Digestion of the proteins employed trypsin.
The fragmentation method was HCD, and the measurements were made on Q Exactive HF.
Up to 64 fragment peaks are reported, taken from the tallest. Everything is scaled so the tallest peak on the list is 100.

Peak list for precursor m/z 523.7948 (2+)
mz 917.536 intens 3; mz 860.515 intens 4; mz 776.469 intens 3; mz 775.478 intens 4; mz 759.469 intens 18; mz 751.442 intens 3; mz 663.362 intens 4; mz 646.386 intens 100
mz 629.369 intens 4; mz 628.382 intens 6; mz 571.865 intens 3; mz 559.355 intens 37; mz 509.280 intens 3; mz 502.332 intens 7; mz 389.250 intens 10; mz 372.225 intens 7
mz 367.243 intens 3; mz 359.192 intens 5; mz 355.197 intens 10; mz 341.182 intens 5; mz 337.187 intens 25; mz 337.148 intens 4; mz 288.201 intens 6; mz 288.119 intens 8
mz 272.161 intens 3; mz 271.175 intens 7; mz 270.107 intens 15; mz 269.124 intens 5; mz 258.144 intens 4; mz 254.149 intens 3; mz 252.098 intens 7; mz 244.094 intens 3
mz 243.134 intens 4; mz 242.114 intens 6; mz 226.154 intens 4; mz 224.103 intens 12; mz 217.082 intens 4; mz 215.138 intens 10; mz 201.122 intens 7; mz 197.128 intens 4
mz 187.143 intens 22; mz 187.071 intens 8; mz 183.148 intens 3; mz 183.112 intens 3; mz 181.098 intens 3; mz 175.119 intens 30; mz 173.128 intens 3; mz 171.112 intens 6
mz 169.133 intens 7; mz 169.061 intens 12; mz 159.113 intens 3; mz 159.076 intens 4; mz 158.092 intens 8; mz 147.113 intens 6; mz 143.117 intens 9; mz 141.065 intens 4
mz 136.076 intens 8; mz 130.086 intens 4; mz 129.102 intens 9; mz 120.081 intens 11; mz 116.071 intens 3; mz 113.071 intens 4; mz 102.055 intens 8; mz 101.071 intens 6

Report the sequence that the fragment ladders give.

The 2+ precursor at m/z 523.7948 corresponds to a neutral mass of 1045.575 Da.

Reading the y ions from the C-terminus, with water plus a proton (19.018) as the start:
y1 175.119: +156.101 = R
y2 288.201: +113.082 = L/I
y3 389.250: +101.049 = T
y4 502.332: +113.082 = L/I
y5 559.355: +57.023 = G
y6 646.386: +87.031 = S
y7 759.469: +113.083 = L/I
y8 860.515: +101.046 = T
y9 917.536: +57.021 = G
Last y ion to whole peptide (MH+): 129.05 = E

The b series is read from the N-terminus and starts from a proton (1.007):
b(n) 187.071: +186.064 = a gap consistent with W, or A + D, or E + G
b(n) 288.119: +101.048 = T

The matching sequence is EGTISGLTLR, which has a calculated mass of 1045.577 Da. The ladders do not distinguish L from I.

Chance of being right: 99%
Ion assignments:
- y6, 646.386
- y5, 559.355
- y1, 175.119
- internal TI-CO, 187.143
- y7, 759.469
- b3-H2O, 270.107
- b2-H2O, 169.061
- y3, 389.250
- internal TI, 215.138
- internal GL-CO, 143.117
- y1-NH3, 158.092
- b2, 187.071
- a1, 102.055
- b3, 288.119
- internal IS, 201.122
- y2-NH3, 271.175
- y4, 502.332
- y3-NH3, 372.225
- y2, 288.201
- internal GL, 171.112
- y6-H2O, 628.382
- internal GTIS, 359.192
- internal ISG, 258.144
- a2, 159.076
- internal TI-H2O, 197.128
- y8, 860.515
- internal GTI, 272.161
- internal IS-CO, 173.128
- internal IS-H2O, 183.112
- internal GTI-H2O, 254.149
- y9, 917.536